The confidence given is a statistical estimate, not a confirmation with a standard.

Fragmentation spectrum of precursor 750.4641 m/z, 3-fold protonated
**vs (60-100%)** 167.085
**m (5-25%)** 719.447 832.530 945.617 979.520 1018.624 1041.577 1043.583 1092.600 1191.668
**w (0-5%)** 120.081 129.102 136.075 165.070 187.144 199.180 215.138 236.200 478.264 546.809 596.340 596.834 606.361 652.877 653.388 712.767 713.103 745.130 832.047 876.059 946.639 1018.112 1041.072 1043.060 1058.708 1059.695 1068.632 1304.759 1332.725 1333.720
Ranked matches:
1. LTGDLSHLAAIVILLLKIW[Dioxidation]K, probability 0.85
PTMs: dioxidation on W19 | Elemental formula: C107H181N25O27 | Error: +6.5 ppm | Matched intensity: 34% | Bond coverage: 11 of 19 | Source protein: ER lumen protein-retaining receptor 2 (KDELR2, P33947)
Annotation:
y6+: 832.530
b10+: 979.520
y7+: 945.617
b11+: 1092.600
b12+: 1191.668
y5+: 719.447
y4+: 606.361
y19+++ isotope: 713.103
y8+: 1058.708
a2+: 187.144
y3+: 478.264
y1-H2O+: 129.102
b2+: 215.138
b12++: 596.340
y18++: 1018.112
b13+: 1304.759
y19+++: 712.767
b13++: 652.877
b11++: 546.809
y19++: 1068.632
y14++: 832.047

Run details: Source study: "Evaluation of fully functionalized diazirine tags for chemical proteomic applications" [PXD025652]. Source organism: Homo sapiens. Photo-affinity labeling with fully functionalized diazirine tags was used to compare the proteins captured by different tags and probes in human cells. Labeled proteins were enriched on streptavidin and quantified by TMT 10-plex proteomics. Digest: trypsin. The instrument was Orbitrap Fusion Lumos, and the fragmentation method was HCD.